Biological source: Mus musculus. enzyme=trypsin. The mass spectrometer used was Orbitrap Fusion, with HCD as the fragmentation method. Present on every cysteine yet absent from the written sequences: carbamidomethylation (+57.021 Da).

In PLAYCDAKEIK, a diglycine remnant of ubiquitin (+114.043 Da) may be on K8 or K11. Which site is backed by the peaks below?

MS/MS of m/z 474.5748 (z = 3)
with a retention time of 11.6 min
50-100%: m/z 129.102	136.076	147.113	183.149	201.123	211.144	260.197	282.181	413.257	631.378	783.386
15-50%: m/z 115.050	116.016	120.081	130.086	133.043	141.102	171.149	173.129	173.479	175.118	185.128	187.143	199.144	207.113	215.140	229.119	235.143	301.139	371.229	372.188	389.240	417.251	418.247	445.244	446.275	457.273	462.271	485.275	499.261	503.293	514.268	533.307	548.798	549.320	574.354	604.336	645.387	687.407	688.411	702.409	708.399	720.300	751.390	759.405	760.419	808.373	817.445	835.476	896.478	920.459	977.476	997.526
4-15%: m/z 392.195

The modification sits at K8, so the peptide is PLAYCDAK(gg)EIK. Putting the modification on K8 matches y1 at 147.113, y2 at 260.197 and y3 at 389.240; putting it on K11 does not.

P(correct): 99%
Peak identities: 129.102 = y1-18, 130.086 = y1-17, 133.043 = imm(C(cam)), 136.076 = imm(Y), 147.113 = y1, 183.149 = a2, 211.144 = b2, 260.197 = y2, 282.181 = b3, 371.229 = y3-18, 389.240 = y3, 417.251 = a4, 445.244 = b4, 485.275 = internal-K(gg)EI, 631.378 = y4, 702.409 = y5, 720.300 = b6, 817.445 = y6, 977.476 = y7